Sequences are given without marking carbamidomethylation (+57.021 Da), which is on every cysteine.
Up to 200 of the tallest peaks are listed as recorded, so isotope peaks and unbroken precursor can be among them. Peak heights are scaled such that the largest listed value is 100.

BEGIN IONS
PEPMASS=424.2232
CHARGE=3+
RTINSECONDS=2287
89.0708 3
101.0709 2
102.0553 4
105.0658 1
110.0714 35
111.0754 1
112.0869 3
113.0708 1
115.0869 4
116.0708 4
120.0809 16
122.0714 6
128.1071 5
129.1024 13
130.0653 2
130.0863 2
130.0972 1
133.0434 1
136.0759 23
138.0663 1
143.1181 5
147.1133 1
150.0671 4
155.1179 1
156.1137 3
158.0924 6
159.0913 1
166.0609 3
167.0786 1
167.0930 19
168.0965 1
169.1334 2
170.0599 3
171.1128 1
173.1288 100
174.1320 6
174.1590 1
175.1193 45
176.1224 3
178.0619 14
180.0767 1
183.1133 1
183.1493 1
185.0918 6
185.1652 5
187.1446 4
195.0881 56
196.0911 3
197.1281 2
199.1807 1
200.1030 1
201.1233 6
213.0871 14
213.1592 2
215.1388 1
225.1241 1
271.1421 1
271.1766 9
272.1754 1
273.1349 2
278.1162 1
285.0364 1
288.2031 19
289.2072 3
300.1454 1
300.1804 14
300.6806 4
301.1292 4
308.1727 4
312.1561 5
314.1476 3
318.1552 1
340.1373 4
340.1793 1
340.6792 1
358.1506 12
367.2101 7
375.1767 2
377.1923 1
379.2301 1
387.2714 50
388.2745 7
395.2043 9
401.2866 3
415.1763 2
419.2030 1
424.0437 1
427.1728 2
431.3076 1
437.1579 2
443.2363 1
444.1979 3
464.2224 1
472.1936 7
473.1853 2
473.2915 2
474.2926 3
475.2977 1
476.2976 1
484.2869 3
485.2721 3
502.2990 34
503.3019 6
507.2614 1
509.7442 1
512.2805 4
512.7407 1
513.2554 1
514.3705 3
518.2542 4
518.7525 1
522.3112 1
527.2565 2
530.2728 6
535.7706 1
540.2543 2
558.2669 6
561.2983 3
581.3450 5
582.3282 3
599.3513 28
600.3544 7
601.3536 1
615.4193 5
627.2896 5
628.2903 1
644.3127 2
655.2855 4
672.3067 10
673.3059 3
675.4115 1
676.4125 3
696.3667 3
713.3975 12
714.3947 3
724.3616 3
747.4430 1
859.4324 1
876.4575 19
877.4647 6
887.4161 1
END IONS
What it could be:
* SLGHYNPDVIR - very strong
PTMs: none; Matched intensity: 77%; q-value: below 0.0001; Protein: Mitochondrial-processing peptidase alpha subunit, putative (BN1205_046660, B9PUJ6); Species: Toxoplasma gondii; Residues whose order the peaks leave open: S1-L2
Peak identities: [(110.0714, "immonium H"), (111.0754, "immonium H iso1"), (112.0869, "immonium R-NH3"), (136.0759, "immonium Y"), (143.1181, "int(LG-CO)"), (158.0924, "y(1)-NH3"), (167.0930, "int(GH-CO)"), (168.0965, "int(GH-CO) iso1"), (171.1128, "int(LG)"), (173.1288, "a(2)"), (174.1320, "a(2) iso1"), (175.1193, "y(1)"), (176.1224, "y(1) iso1"), (183.1133, "b(2)-H2O"), (185.0918, "int(PD-CO)"), (185.1652, "int(VI-CO)"), (195.0881, "int(GH)"), (196.0911, "int(GH) iso1"), (201.1233, "b(2)"), (213.0871, "int(PD)"), (213.1592, "int(VI)"), (271.1766, "y(2)-NH3"), (273.1349, "int(HY-CO)"), (278.1162, "int(YN)"), (288.2031, "y(2)"), (289.2072, "y(2) iso1"), (300.1804, "y(5)++"), (300.6806, "y(5)++ iso1"), (301.1292, "int(HY)"), (308.1727, "int(LGH)"), (312.1561, "int(PDV)"), (358.1506, "int(GHY)"), (367.2101, "a(4)"), (377.1923, "b(4)-H2O"), (387.2714, "y(3)"), (388.2745, "y(3) iso1"), (395.2043, "b(4)"), (472.1936, "int(GHYN)"), (484.2869, "y(4)-H2O"), (485.2721, "y(4)-NH3"), (502.2990, "y(4)"), (503.3019, "y(4) iso1"), (507.2614, "y(8)++"), (527.2565, "y(9)-NH3++"), (530.2728, "a(5)"), (535.7706, "y(9)++"), (540.2543, "b(5)-H2O"), (558.2669, "b(5)"), (581.3450, "y(5)-H2O"), (582.3282, "y(5)-NH3"), (599.3513, "y(5)"), (600.3544, "y(5) iso1"), (601.3536, "y(5) iso2"), (644.3127, "a(6)"), (655.2855, "b(6)-NH3"), (672.3067, "b(6)"), (673.3059, "b(6) iso1"), (696.3667, "y(6)-NH3"), (713.3975, "y(6)"), (714.3947, "y(6) iso1"), (859.4324, "y(7)-NH3"), (876.4575, "y(7)"), (877.4647, "y(7) iso1")]

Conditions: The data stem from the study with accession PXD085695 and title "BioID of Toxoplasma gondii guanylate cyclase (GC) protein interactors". Taxonomy: Toxoplasma gondii RH. Experimental condition: strain: RH; material: tachyzoites (purified from human foreskin fibroblasts); treatment: biotin 160 µM; time: 18 h; medium: D10 medium on human foreskin fibroblasts; extract: streptavidin pull-down of biotinylated proteins, on-bead trypsin digest. The digestion used trypsin. Measurements were performed with Q Exactive as the instrument.